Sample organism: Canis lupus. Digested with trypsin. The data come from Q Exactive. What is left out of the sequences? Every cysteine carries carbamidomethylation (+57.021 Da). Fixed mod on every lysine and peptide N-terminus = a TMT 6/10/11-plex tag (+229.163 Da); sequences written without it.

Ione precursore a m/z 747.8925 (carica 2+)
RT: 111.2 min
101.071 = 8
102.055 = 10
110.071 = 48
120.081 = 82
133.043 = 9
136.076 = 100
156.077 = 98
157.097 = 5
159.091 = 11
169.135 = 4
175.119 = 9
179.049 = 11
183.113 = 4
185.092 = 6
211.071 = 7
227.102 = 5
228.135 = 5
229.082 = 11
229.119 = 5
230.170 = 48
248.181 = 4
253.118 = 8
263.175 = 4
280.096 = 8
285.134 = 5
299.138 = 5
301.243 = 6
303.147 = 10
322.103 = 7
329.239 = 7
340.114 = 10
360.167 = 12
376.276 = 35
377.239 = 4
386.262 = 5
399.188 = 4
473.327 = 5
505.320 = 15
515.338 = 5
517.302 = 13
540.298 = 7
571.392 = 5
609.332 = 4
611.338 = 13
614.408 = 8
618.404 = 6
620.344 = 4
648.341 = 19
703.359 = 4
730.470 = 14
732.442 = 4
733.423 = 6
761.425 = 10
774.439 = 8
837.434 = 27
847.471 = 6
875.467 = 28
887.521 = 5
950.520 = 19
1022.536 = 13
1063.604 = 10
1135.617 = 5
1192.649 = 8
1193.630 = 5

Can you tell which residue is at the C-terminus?
Histidine [H].

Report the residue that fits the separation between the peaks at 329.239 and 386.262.
Delta = 57.023; match: glycine (G) (residue mass 57.021).

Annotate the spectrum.
156.077 is y1, 303.147 is y2, 360.167 is y3, 329.239 is b1, 386.262 is b2, 517.302 is b3, 648.341 is b4, 761.425 is b5, 875.467 is b6, 1022.536 is b7, 1135.617 is b8, 1192.649 is b9, 285.134 is y2-H2O, 301.243 is a1, 620.344 is a4, 847.471 is a6, 228.135 is internal LN, 110.071 is imm(H), 120.081 is imm(F), 230.170 is whole tag

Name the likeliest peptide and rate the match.
VGMMLNFLGFH
Conf.: very strong, 99%

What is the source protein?
Angiotensinogen (AGT, A0A8C0NFU3), residues 159 to 169 (not unique: other genes encoding it, 1).

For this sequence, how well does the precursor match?
Since the calculated m/z is 747.8936, the error works out to -1.4 ppm.

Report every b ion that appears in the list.
b1, b2, b3, b4, b5, b6, b7, b8 and b9.